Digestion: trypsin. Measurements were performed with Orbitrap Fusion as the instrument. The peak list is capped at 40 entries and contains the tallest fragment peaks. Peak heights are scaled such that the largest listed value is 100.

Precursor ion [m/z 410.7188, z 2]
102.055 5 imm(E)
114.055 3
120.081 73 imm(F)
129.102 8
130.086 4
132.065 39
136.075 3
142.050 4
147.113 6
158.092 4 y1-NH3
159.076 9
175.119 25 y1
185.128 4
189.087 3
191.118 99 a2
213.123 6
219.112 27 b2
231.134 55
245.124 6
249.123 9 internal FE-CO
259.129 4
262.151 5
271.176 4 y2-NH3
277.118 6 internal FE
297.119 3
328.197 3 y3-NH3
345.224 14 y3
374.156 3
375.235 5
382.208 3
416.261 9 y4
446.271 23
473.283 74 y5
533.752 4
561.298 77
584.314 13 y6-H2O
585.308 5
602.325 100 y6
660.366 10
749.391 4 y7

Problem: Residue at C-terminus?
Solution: Residue: arginine (R).

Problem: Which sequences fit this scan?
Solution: AFEGAGIR
Confidence: 0.99

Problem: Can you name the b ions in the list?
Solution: b2.

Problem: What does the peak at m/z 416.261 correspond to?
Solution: The identity of the m/z 416.261 peak is y4: the last 4 residues (AGIR), charge 1+.